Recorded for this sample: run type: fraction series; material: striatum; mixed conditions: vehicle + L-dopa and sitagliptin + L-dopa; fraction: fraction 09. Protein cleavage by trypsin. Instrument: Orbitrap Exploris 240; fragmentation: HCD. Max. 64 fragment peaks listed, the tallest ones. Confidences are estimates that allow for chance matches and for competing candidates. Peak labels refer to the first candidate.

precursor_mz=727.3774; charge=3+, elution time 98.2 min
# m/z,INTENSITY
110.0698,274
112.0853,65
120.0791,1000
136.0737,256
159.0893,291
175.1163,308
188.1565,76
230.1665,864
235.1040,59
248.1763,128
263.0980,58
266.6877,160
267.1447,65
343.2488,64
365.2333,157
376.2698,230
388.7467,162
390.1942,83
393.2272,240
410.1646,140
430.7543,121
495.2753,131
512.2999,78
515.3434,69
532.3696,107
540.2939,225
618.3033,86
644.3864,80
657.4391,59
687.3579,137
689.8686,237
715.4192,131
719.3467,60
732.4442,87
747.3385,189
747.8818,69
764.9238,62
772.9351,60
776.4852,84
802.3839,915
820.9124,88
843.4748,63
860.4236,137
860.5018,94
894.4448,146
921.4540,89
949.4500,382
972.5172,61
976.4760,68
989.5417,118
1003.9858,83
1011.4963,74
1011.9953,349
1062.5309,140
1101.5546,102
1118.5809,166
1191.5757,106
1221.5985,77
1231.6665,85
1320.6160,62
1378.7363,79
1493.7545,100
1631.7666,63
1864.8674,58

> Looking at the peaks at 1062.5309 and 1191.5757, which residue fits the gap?
Delta = 129.0448; match: glutamate (E) (residue mass 129.0426).

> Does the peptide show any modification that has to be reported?
Yes, the peptide has a TMT 6/10/11-plex tag on the N-terminus and a TMT 6/10/11-plex tag on K12.

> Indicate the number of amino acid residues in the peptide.
Peptide length = 13 residues.

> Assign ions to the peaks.
- 120.0791: Imm-F
- 802.3839: b4
- 230.1665: whole tag
- 949.4500: b5
- 175.1163: y1
- 136.0737: Imm-Y
- 393.2272: b1
- 689.8686: y9²⁺
- 540.2939: b2
- 1118.5809: y7
- 266.6877: y2²⁺
- 365.2333: a1
- 894.4448: y12²⁺
- 410.1646: int. FFD
- 1062.5309: b6
- 687.3579: b3
- 715.4192: y4-NH3
- 495.2753: y6²⁺
- 430.7543: y5²⁺
- 989.5417: y6
- 532.3696: y2
- 1191.5757: b7
- 1101.5546: y7-NH3
- 1493.7545: y10
- 860.5018: y5
- 921.4540: a5
- 820.9124: y11²⁺
- 732.4442: y4
- 1231.6665: y8
- 390.1942: int. FLE
- 644.3864: y3-NH3
- 1378.7363: y9
- 512.2999: a2
- 515.3434: y2-NH3
- 112.0853: Imm-R-NH3
- 843.4748: y5-NH3
- 1320.6160: b8
- 972.5172: y6-NH3
- 235.1040: int. FD-CO
- 263.0980: int. FD

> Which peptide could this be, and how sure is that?
1. (+229.16)-YFFDFLEEQAEK(+229.16)R | near certain

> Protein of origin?
Plexin-D1 (Plxnd1, Q3UH93), residues 1739 to 1751.